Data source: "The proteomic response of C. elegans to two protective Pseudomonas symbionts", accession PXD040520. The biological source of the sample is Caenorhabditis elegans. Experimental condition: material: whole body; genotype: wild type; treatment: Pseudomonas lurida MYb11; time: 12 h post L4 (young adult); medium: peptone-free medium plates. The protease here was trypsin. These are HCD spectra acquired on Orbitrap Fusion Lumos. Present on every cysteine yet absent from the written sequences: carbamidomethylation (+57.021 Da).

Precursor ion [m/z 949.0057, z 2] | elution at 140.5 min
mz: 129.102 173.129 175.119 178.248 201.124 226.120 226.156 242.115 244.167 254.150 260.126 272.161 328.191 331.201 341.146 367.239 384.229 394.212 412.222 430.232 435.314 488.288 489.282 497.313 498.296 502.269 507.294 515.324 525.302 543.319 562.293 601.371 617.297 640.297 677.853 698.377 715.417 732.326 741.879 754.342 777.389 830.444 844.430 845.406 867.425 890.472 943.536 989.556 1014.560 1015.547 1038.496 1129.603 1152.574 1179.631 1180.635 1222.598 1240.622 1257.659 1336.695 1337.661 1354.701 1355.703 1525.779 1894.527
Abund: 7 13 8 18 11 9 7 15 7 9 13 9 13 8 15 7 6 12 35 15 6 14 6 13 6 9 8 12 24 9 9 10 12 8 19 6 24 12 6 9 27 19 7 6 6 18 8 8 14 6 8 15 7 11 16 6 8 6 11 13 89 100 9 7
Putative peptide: TGTLGLPQDALDNLGNLGK
Reliability: 99%
Alternatives: n/a
Mods: none
Calculated mass: 1895.9953 Da
Precursor mass error: +0.8 ppm
Explained intensity: 60%
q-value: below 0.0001
Organism: Caenorhabditis elegans
Order taken from the database: T1-T3, L4-G5, G15-K19
Ion assignments: {"1355.703": "y13 13C", "1354.701": "y13", "412.222": "b5-18", "525.302": "b6-18", "715.417": "y7", "830.444": "y8", "677.853": "y13(2+)", "242.115": "b3-18", "341.146": "internal PQD", "430.232": "b5", "1129.603": "y11", "488.288": "y5", "1014.560": "y10", "260.126": "b3", "1337.661": "y13-17", "515.324": "a6", "1336.695": "y13-18", "601.371": "y6", "272.161": "internal GTL", "254.150": "internal GTL-18", "226.120": "internal PQ", "543.319": "b6", "943.536": "y9", "640.297": "internal PQDALD", "1240.622": "y12-17", "129.102": "y1-18", "698.377": "y7-17", "1257.659": "y12"}